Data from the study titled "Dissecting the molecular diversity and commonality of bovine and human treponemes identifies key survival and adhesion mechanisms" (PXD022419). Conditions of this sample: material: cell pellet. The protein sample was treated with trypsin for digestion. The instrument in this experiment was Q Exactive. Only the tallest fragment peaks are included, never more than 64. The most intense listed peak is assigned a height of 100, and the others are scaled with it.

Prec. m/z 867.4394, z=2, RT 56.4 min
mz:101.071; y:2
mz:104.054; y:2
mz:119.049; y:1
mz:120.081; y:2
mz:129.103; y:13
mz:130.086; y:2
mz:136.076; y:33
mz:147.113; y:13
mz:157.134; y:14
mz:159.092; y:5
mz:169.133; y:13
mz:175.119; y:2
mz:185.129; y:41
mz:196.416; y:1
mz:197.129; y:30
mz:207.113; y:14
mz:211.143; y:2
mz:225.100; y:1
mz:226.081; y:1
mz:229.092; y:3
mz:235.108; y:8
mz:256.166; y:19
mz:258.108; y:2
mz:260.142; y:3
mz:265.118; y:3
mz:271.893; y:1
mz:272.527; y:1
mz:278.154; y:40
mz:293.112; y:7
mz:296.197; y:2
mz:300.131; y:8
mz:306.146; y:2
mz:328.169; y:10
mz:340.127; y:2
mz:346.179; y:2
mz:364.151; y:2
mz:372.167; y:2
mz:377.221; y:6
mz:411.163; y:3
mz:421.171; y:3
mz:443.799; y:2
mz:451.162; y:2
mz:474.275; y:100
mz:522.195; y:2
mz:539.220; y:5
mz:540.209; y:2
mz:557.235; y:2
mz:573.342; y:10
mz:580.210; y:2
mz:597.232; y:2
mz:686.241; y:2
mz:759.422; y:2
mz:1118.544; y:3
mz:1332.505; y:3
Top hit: LAAYEQNNAWVPVMK
Estimated probability: 99%
PTMs: none; Elemental formula: C79H120N20O22S; Calculated monoisotopic mass: 1732.8607 Da; Precursor error: +2.1 ppm; Share of listed intensity explained: 90%; Protein match: Nicotinate phosphoribosyltransferase (pncB, A0A0B7H075); Location: 328-342
Marked peaks:
- y1 +K, 147.11
- y2 +M, 278.15
- y3 +V, 377.22
- y4 +P, 474.28
- y5 +V, 573.34
- y6 +W, 759.42
- b2 +LA, 185.13
- b3 +A, 256.17
- y1-H2O, 129.10
- y1-NH3, 130.09
- y2-H2O, 260.14
- a2, 157.13
- internal VP-CO, 169.13
- internal VP, 197.13
- internal AY-CO, 207.11
- internal NN, 229.09
- internal AY, 235.11
- internal EQ, 258.11
- internal YE-CO, 265.12
- internal YE, 293.11
- internal VPV, 296.20
- internal NNA, 300.13
- internal AAY, 306.15
- internal PVM, 328.17
- internal AYE, 364.15
- internal NAW, 372.17
- internal YEQ, 421.17
- Q immonium, 101.07
- M immonium, 104.05
- Y immonium, 136.08
- W immonium, 159.09